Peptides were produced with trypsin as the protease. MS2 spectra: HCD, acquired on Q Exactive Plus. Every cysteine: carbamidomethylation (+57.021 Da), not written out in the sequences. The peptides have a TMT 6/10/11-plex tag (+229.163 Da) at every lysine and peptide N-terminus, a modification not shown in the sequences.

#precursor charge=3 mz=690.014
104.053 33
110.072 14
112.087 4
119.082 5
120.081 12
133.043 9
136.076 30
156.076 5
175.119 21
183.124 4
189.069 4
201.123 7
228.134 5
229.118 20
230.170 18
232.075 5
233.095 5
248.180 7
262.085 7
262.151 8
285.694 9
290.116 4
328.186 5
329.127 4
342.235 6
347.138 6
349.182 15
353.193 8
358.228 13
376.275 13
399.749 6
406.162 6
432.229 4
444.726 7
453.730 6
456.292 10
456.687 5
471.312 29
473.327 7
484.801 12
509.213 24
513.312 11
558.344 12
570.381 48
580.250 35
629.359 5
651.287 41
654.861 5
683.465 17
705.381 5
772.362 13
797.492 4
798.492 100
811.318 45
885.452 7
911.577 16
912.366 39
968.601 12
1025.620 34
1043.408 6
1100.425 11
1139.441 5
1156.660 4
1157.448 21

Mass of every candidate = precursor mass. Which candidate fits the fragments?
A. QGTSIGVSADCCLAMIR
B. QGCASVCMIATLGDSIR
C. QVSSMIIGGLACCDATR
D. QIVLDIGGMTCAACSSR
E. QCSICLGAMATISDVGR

D. A count of matched b and y ions gives 2 for A, 2 for B, 2 for C, 22 for D and 2 for E.

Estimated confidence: 99%
Fragment assignments:
* 798.49 = b5
* 570.38 = b3
* 811.32 = y7
* 651.29 = y6
* 912.37 = y8
* 580.25 = y5
* 1025.62 = b8
* 104.05 = immonium M
* 471.31 = b2
* 509.21 = y4
* 175.12 = y1
* 1157.45 = y11
* 229.12 = int. LD
* 230.17 = whole tag
* 683.47 = b4
* 911.58 = b6
* 349.18 = y3
* 358.23 = b1
* 968.60 = b7
* 1100.43 = y10
* 133.04 = immonium C(cam)
* 262.15 = y2
* 201.12 = int. LD-CO
* 262.09 = int. TC
* 1043.41 = y9
* 406.16 = y7(2+)
* 347.14 = int. GGMT
* 233.10 = int. MT
* 1139.44 = y11-H2O
* 228.13 = int. IGG
* 456.69 = y8(2+)
* 328.19 = int. VLD
* 232.08 = int. CA
* 1156.66 = b9
* 112.09 = immonium R-NH3
* 290.12 = int. GMT
* 189.07 = int. GM